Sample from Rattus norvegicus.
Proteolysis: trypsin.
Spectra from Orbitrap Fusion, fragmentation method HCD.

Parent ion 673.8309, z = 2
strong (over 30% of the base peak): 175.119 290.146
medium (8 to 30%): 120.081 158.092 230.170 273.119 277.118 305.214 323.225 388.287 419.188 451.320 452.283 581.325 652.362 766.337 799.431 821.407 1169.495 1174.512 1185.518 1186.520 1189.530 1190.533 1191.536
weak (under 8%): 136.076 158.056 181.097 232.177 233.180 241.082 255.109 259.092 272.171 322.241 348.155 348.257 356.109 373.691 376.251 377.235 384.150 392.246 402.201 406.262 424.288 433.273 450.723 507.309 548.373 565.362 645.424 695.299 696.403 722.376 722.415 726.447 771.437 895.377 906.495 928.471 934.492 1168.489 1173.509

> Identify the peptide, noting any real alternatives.
[TMTpro]-FEAFEEDR (confidence 0.99)

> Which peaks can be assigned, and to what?
120.081 = imm(F), 158.092 = y1-NH3, 175.119 = y1, 241.082 = internal-EE-H2O, 259.092 = internal-EE, 273.119 = y2-NH3, 277.118 = internal-FE, 290.146 = y2, 305.214 = cleaved tag, 348.155 = y5++, 419.188 = y3, 424.288 = a1, 452.283 = b1, 581.325 = b2, 652.362 = b3, 695.299 = y5, 766.337 = y6, 771.437 = a4, 799.431 = b4, 895.377 = y7, 928.471 = b5

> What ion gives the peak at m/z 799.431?
The m/z 799.431 peak is b4, meaning the first 4 residues (FEAF), charge 1+.

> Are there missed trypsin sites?
No.